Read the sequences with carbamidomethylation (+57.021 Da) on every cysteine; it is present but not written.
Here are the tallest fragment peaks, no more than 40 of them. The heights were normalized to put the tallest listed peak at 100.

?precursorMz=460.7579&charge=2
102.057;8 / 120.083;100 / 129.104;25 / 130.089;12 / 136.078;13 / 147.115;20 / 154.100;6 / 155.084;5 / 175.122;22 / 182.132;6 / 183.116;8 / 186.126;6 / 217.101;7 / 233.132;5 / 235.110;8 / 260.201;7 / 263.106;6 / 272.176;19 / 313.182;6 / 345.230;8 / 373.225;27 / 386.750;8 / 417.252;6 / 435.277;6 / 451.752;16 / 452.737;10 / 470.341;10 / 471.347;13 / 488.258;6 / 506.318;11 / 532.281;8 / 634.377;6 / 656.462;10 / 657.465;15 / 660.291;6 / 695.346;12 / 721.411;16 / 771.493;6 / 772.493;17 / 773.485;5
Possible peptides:
  QASGAAFIR, 0.99
Theoretical neutral mass: 919.4876 Da | Mass error: +14.8 ppm | Share of listed intensity explained: 35% | Source protein: Polyribonucleotide nucleotidyltransferase (pnp, A0A1D2KHP7) | Location: 26-34 | Protein's organism: Brochothrix thermosphacta | Neutral mass: 919.501 Da
Matched peaks: Imm-F at 120.083, y1 at 175.122, precursor-H2O^2 at 451.752, y7 at 721.411, y4 at 506.318, y6 at 634.377, y3 at 435.277

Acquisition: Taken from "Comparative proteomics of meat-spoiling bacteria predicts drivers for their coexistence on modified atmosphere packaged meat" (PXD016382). Sample details: material: bacterial cells; medium: meat simulation medium; time: exponential growth phase. The proteins were cleaved with trypsin. The peptide ions were fragmented by HCD; the mass spectrometer was Q Exactive HF-X.